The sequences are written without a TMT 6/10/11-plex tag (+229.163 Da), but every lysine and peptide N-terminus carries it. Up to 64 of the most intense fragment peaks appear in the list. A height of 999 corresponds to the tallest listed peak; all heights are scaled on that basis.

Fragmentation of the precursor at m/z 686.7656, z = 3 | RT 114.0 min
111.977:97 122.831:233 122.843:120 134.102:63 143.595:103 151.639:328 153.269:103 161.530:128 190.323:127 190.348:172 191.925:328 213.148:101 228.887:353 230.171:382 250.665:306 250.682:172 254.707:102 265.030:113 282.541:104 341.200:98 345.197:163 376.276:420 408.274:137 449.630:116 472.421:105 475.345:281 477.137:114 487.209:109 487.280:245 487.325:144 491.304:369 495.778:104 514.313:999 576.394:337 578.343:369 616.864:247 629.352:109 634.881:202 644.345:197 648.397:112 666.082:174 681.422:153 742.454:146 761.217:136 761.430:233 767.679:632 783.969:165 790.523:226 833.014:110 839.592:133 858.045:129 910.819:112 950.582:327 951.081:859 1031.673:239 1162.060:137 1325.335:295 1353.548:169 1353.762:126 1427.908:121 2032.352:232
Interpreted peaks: y1 = 376.276 | y2 = 475.345 | y3 = 576.394 | y5 = 790.523 | y7 = 1031.673 | b1 = 345.197 | b3^2+ = 408.274 | b5^2+ = 514.313 | b6^2+ = 578.343 | b7^2+ = 634.881 | b10-NH3^2+ = 783.969 | tag ion = 230.171
Proposed sequence: DLKPDQLTLTVK
Estimated confidence: confident
PTMs: only the fixed ones
Formula: C85[13C]12H167N18[15N]3O26
Precursor mass error: +2.2 ppm
Cleavages seen: 8 of 11
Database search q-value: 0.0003
Source protein: Ribosome maturation factor RimP (rimP, A0AAC9LW87)
Position in protein: 132-143
Species: Lacticaseibacillus rhamnosus
Stretches of unproven order: L2-K3, P4-D5, T8-L9

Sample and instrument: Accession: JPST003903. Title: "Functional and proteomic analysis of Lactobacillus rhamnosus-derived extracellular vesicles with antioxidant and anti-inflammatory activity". The material is from Lacticaseibacillus rhamnosus. The sample: strain: BS-Pro-8 (KCTC 15876BP); material: bacterial vesicles (extracellular vesicles and cell-derived vesicles, pooled); method: TMT 6-plex, nano-LC C18, Orbitrap Exploris 480; tmt channels: extracellular vesicles and cell-derived vesicles. Digested with trypsin. The fragments were produced by HCD.